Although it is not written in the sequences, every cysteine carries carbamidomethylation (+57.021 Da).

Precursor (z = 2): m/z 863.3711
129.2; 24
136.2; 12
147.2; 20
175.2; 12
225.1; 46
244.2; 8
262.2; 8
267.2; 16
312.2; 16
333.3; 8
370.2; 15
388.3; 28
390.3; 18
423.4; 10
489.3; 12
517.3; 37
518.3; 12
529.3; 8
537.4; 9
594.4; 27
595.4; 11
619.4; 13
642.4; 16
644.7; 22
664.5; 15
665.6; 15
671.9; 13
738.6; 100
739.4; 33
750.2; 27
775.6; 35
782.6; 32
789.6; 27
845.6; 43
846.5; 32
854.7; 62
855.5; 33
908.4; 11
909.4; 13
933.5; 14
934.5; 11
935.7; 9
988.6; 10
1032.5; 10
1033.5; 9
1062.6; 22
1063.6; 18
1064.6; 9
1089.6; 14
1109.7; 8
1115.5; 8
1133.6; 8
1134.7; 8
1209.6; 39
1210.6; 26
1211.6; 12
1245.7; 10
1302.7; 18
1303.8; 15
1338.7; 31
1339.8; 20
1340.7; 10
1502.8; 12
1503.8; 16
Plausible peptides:
1. YSHEFEDSHGFGWK, probability 0.99
Precursor mass error: +3.3 ppm
Explained intensity: 47%
Order not fixed by the main ion series: Y1-S2, S8-H9
Ion assignments:
738.6  y12 2+
854.7  prec-H2O 2+
1209.6  y10
517.3  b4
1338.7  y11
388.3  b3
594.4  y5
1210.6  y10 iso1
129.2  y1-H2O
1062.6  y9
1339.8  y11 iso1
147.2  y1
1063.6  y9 iso1
390.3  y3
370.2  b3-H2O
664.5  b5
933.5  y8
518.3  b4 iso1
489.3  a4
908.4  b7
595.4  y5 iso1
934.5  y8 iso1
537.4  y4
1115.5  b9-NH3
333.3  y2

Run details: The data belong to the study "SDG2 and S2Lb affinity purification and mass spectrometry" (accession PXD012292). The sample is from Arabidopsis thaliana. Proteolysis was carried out with trypsin. Acquired on Orbitrap Fusion. Fragment masses are of low resolution, good to about 0.5 m/z.